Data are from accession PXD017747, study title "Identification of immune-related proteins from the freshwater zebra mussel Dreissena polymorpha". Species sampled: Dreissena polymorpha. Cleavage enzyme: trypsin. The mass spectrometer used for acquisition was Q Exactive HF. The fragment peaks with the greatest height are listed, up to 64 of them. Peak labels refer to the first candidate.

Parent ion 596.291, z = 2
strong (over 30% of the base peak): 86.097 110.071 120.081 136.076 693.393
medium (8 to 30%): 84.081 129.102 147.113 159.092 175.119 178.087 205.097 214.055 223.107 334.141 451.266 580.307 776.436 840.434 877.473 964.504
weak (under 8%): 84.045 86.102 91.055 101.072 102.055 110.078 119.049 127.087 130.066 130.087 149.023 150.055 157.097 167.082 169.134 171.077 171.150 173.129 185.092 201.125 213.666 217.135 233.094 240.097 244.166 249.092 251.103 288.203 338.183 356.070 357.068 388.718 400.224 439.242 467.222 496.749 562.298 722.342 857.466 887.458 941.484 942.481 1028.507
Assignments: 288.20 -> y2, 451.27 -> y3, 580.31 -> y4, 693.39 -> y5, 840.43 -> y6, 941.48 -> y7, 1028.51 -> y8, 251.10 -> b2, 562.30 -> y4-H2O, 776.44 -> y6-CH4SO, 877.47 -> y7-CH4SO, 964.50 -> y8-CH4SO, 233.09 -> b2-H2O, 334.14 -> b3-H2O, 223.11 -> a2, 249.09 -> internal TM(ox), 84.05 -> immonium E-H2O, 86.10 -> immonium L/I, 102.06 -> immonium E, 136.08 -> immonium Y
Candidates: {"YSTM(ox)LEYRL": "very strong, 99%"}
PTMs: oxidation on M4
Formula: C53H82N12O17S
Calculated monoisotopic mass: 1190.5642 Da
Backbone bonds with an ion: 7 of 8
Protein: KY-like immunoglobulin-like domain-containing protein (DPMN_098605, A0A9D4LCH7)
Organism: Dreissena polymorpha
Precursor neutral mass: 1190.567 Da
Stretches of unproven order: R8-L9